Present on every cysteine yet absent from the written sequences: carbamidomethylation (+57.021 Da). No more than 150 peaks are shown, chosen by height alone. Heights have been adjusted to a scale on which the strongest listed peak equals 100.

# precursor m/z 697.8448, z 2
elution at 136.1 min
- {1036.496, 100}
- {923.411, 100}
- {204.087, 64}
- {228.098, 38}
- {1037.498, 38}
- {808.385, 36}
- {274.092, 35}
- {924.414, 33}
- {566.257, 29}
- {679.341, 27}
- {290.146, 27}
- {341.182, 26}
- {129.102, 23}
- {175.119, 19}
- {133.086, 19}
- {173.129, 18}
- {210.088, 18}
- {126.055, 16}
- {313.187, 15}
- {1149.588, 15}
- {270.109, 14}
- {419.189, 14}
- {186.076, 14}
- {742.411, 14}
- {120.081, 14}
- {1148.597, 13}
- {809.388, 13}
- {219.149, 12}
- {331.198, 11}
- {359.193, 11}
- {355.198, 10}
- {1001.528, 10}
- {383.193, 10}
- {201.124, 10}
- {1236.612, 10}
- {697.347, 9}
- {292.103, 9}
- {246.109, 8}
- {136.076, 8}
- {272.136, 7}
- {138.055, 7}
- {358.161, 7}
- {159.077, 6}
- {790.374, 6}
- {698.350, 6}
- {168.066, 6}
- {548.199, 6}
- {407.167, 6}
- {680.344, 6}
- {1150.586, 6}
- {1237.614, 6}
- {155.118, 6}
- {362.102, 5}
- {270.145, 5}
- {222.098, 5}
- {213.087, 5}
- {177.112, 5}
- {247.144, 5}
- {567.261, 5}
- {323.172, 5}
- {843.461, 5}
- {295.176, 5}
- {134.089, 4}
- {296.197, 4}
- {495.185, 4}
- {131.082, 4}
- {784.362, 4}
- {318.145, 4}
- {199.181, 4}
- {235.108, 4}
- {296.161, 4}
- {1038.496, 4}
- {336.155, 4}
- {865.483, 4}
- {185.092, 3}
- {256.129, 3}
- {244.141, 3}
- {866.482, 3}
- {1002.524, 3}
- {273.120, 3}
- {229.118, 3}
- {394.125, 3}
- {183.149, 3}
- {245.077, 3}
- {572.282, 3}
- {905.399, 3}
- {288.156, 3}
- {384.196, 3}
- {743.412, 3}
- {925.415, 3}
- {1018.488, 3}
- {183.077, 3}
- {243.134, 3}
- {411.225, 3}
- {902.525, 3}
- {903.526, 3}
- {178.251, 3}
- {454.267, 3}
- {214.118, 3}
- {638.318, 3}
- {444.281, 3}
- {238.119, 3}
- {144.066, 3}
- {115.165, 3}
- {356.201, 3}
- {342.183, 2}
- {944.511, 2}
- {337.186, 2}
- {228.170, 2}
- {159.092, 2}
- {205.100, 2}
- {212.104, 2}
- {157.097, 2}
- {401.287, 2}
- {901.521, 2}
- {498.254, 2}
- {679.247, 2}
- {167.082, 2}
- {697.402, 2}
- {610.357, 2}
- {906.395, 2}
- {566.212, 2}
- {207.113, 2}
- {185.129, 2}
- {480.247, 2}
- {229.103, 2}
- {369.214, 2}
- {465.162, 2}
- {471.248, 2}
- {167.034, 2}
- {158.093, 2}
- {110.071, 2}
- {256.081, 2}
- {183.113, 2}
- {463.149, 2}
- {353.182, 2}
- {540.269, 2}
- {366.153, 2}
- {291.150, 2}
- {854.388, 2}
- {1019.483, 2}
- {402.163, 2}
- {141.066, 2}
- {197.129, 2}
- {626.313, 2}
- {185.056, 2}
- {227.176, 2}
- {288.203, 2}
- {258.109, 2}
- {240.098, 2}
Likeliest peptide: ASSIIDELFQ[Deamidated]DR 99%
Modified residues: deamidation on Q10
Matched intensity: 56%
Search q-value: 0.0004
From protein: Clusterin (CLU, P10909)
Residues the ladder does not order: A1-S2
Assignments:
- 175.119: y1 +R
- 290.146: y2 +D
- 419.189: y3 +Q[Deamidated]
- 566.257: y4 +F
- 679.341: y5 +L
- 808.385: y6 +E
- 923.411: y7 +D
- 1036.496: y8 +I
- 1149.588: y9 +I
- 1236.612: y10 +S
- 159.077: b2 +AS
- 246.109: b3 +S
- 359.193: b4 +I
- 158.093: y1-NH3
- 272.136: y2-H2O
- 273.120: y2-NH3
- 402.163: y3-NH3
- 790.374: y6-H2O
- 905.399: y7-H2O
- 1018.488: y8-H2O
- 141.066: b2-H2O
- 228.098: b3-H2O
- 341.182: b4-H2O
- 454.267: b5-H2O
- 131.082: a2
- 331.198: a4
- 173.129: SI-CO internal
- 183.113: SI-H2O internal
- 199.181: II-CO internal
- 201.124: SI internal
- 227.176: II internal
- 229.118: ID internal
- 243.134: EL internal
- 245.077: DE internal
- 270.145: SSI-H2O internal
- 288.156: SSI internal
- 358.161: IDE internal
- 471.248: IIDE internal
- 120.081: immonium F
- 229.103: b3-H2O isotope
- 291.150: y2 isotope
- 342.183: b4-H2O isotope
- 567.261: y4 isotope
- 680.344: y5 isotope
- 809.388: y6 isotope
- 906.395: y7-H2O isotope
- 924.414: y7 isotope
- 925.415: y7 2nd isotope
- 1019.483: y8-H2O isotope
- 1037.498: y8 isotope
- 1038.496: y8 2nd isotope
- 1150.586: y9 isotope
- 1237.614: y10 isotope

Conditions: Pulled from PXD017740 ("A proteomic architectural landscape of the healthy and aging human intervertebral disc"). The sample under study is from Homo sapiens. Sample details: material: intervertebral disc; extract: 4M guanidine hydrochloride extract, tryptic peptides; fraction: high pH reversed-phase fraction 2. The digest was prepared with trypsin. These are HCD spectra acquired on Orbitrap Fusion Lumos.